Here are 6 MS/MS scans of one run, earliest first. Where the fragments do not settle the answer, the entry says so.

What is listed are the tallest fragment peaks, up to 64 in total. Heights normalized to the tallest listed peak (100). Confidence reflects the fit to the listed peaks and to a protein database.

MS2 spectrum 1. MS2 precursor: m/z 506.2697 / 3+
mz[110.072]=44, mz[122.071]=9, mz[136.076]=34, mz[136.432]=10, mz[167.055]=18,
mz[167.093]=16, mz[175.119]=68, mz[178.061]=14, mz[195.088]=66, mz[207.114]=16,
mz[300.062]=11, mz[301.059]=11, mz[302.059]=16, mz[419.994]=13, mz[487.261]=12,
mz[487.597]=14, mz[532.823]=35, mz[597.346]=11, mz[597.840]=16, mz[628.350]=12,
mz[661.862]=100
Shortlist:
* GHEEVREAHAILR - probable, 90%
Chemical formula: C64H105N23O20; Protein: Phosphate acyltransferase (plsX, Q9A8I5); Residues: 191-203
Fragment matches:
mz[110.072]=44 H immonium, mz[122.071]=9 unknown, mz[136.076]=34 unknown, mz[136.432]=10 unknown, mz[167.055]=18 unknown,
mz[167.093]=16 a2, mz[175.119]=68 y1, mz[178.061]=14 unknown, mz[195.088]=66 b2, mz[207.114]=16 unknown,
mz[300.062]=11 unknown, mz[301.059]=11 unknown, mz[302.059]=16 unknown, mz[419.994]=13 unknown, mz[487.261]=12 y12^3,
mz[487.597]=14 y12^3 iso1, mz[532.823]=35 y9^2, mz[597.346]=11 y10^2, mz[597.840]=16 unknown, mz[628.350]=12 unknown,
mz[661.862]=100 y11^2

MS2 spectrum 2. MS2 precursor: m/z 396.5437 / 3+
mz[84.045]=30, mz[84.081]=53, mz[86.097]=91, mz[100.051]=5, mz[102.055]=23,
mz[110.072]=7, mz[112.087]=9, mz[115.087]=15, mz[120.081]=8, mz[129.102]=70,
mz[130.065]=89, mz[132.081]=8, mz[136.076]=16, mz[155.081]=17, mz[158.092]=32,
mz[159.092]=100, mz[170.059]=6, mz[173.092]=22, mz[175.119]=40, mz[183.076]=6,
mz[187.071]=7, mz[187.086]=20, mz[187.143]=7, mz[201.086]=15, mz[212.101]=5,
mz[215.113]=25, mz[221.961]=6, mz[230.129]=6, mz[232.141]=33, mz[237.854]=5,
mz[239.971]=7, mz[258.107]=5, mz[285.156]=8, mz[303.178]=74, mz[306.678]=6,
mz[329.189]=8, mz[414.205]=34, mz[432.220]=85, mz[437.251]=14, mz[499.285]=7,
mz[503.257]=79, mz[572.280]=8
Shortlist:
* LKADAWAEAGR - secure, 98%
Chemical formula: C52H82N16O16; Protein: Arginine biosynthesis bifunctional protein ArgJ (argJ, Q9A3Y4); Residues: 137-147
Fragment matches:
mz[84.045]=30 E-H2O immonium, mz[84.081]=53 K-NH3 immonium, mz[86.097]=91 L/I immonium, mz[100.051]=5 unknown, mz[102.055]=23 E immonium,
mz[110.072]=7 unknown, mz[112.087]=9 R-NH3 immonium, mz[115.087]=15 unknown, mz[120.081]=8 unknown, mz[129.102]=70 unknown,
mz[130.065]=89 unknown, mz[132.081]=8 unknown, mz[136.076]=16 unknown, mz[155.081]=17 unknown, mz[158.092]=32 y1-NH3,
mz[159.092]=100 W immonium, mz[170.059]=6 unknown, mz[173.092]=22 int(AE-CO), mz[175.119]=40 y1, mz[183.076]=6 int(AE-H2O),
mz[187.071]=7 int(AD), mz[187.086]=20 unknown, mz[187.143]=7 unknown, mz[201.086]=15 int(AE), mz[212.101]=5 unknown,
mz[215.113]=25 y2-NH3, mz[221.961]=6 unknown, mz[230.129]=6 unknown, mz[232.141]=33 y2, mz[237.854]=5 unknown,
mz[239.971]=7 unknown, mz[258.107]=5 int(ADA), mz[285.156]=8 unknown, mz[303.178]=74 y3, mz[306.678]=6 unknown,
mz[329.189]=8 unknown, mz[414.205]=34 y4-H2O, mz[432.220]=85 y4, mz[437.251]=14 unknown, mz[499.285]=7 b5,
mz[503.257]=79 y5, mz[572.280]=8 unknown

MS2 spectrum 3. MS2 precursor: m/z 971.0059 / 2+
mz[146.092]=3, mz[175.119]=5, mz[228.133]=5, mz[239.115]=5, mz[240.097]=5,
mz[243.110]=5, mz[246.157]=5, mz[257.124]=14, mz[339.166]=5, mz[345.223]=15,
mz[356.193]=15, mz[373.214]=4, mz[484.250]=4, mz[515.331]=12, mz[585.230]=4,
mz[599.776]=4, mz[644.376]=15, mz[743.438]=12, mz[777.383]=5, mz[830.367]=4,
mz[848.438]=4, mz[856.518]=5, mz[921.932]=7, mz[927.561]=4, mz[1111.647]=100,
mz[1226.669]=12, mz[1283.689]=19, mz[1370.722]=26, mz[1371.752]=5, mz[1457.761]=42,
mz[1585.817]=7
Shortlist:
* LNQQSSGDPSALVEAVVAR - secure, 99%
Chemical formula: C81H137N25O30; Protein: Localization factor PodJL (podJ, B8GXA0); Residues: 202-220
Fragment matches:
mz[146.092]=3 unknown, mz[175.119]=5 y1, mz[228.133]=5 b2, mz[239.115]=5 unknown, mz[240.097]=5 unknown,
mz[243.110]=5 int(NQ), mz[246.157]=5 y2, mz[257.124]=14 int(QQ), mz[339.166]=5 b3-NH3, mz[345.223]=15 y3,
mz[356.193]=15 b3, mz[373.214]=4 unknown, mz[484.250]=4 b4, mz[515.331]=12 y5, mz[585.230]=4 unknown,
mz[599.776]=4 unknown, mz[644.376]=15 y6, mz[743.438]=12 y7, mz[777.383]=5 unknown, mz[830.367]=4 b8,
mz[848.438]=4 y17-H2O^2, mz[856.518]=5 y8, mz[921.932]=7 unknown, mz[927.561]=4 y9, mz[1111.647]=100 y11,
mz[1226.669]=12 y12, mz[1283.689]=19 y13, mz[1370.722]=26 y14, mz[1371.752]=5 unknown, mz[1457.761]=42 y15,
mz[1585.817]=7 y16

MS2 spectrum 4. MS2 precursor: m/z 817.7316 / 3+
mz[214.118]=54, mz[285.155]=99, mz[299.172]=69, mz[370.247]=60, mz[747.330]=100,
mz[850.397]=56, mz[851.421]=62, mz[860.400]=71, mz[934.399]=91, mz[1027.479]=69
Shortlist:
* ALGGVPPEGFNYELFLDENNQK - uncertain, 60%
Fragment matches:
mz[214.118]=54 int(GGV), mz[285.155]=99 unknown, mz[299.172]=69 b4, mz[370.247]=60 unknown, mz[747.330]=100 y6,
mz[850.397]=56 unknown, mz[851.421]=62 unknown, mz[860.400]=71 y7, mz[934.399]=91 unknown, mz[1027.479]=69 y17^2

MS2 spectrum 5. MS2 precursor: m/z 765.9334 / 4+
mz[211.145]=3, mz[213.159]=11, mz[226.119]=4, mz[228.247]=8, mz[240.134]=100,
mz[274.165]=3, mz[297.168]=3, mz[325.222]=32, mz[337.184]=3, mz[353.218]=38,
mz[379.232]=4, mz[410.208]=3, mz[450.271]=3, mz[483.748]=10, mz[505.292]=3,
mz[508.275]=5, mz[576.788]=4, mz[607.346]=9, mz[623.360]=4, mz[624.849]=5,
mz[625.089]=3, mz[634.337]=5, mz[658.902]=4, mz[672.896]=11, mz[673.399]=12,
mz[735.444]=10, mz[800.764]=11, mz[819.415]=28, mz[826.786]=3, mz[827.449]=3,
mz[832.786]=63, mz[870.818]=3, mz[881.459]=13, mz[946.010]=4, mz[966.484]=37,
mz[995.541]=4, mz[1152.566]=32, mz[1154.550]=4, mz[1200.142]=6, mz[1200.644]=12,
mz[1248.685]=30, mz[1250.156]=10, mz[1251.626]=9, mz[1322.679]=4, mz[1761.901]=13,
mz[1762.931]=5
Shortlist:
* IVPAALPPLAEVKPQLTAVWFGQEMAKR - probable, 90%
Chemical formula: C143H230N36O36S; Protein: Parvulin-like PPIase (CCNA_01971, A0A0H3C975); Residues: 472-499
Fragment matches:
mz[211.145]=3 int(LP), mz[213.159]=11 b2, mz[226.119]=4 int(PQ), mz[228.247]=8 unknown, mz[240.134]=100 int(PAA),
mz[274.165]=3 unknown, mz[297.168]=3 unknown, mz[325.222]=32 int(VKP), mz[337.184]=3 unknown, mz[353.218]=38 int(PAAL),
mz[379.232]=4 int(ALPP), mz[410.208]=3 y7^2, mz[450.271]=3 int(PAALP), mz[483.748]=10 y8^2, mz[505.292]=3 y4,
mz[508.275]=5 int(PPLAE), mz[576.788]=4 y9^2, mz[607.346]=9 int(PPLAEV), mz[623.360]=4 unknown, mz[624.849]=5 unknown,
mz[625.089]=3 unknown, mz[634.337]=5 y5, mz[658.902]=4 unknown, mz[672.896]=11 unknown, mz[673.399]=12 unknown,
mz[735.444]=10 unknown, mz[800.764]=11 unknown, mz[819.415]=28 y7, mz[826.786]=3 unknown, mz[827.449]=3 unknown,
mz[832.786]=63 y22^3, mz[870.818]=3 unknown, mz[881.459]=13 y15^2, mz[946.010]=4 unknown, mz[966.484]=37 y8,
mz[995.541]=4 unknown, mz[1152.566]=32 y9, mz[1154.550]=4 unknown, mz[1200.142]=6 y21^2, mz[1200.644]=12 y21^2 iso1,
mz[1248.685]=30 y22^2, mz[1250.156]=10 unknown, mz[1251.626]=9 y10, mz[1322.679]=4 y11, mz[1761.901]=13 y15,
mz[1762.931]=5 unknown

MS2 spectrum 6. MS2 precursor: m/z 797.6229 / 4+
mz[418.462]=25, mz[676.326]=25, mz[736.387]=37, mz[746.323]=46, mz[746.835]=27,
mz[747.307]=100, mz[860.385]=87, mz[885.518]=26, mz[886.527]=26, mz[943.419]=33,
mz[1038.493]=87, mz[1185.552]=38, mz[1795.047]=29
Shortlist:
* LIHDTAAEHDWSDLDPSVFGNMFEEALK - uncertain, 60%
Fragment matches:
mz[418.462]=25 unknown, mz[676.326]=25 unknown, mz[736.387]=37 y6, mz[746.323]=46 b13^2, mz[746.835]=27 unknown,
mz[747.307]=100 unknown, mz[860.385]=87 b15^2, mz[885.518]=26 unknown, mz[886.527]=26 unknown, mz[943.419]=33 b17-H2O^2,
mz[1038.493]=87 y9, mz[1185.552]=38 y10, mz[1795.047]=29 unknown

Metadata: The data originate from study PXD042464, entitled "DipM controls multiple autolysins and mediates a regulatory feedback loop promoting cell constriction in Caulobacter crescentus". Derived from Caulobacter vibrioides. The sample: strain: NA1000 derivative; material: cells; extract: anti-FLAG co-immunoprecipitation after formaldehyde crosslinking. Digestion enzyme: trypsin. These are HCD spectra acquired on Q Exactive Plus.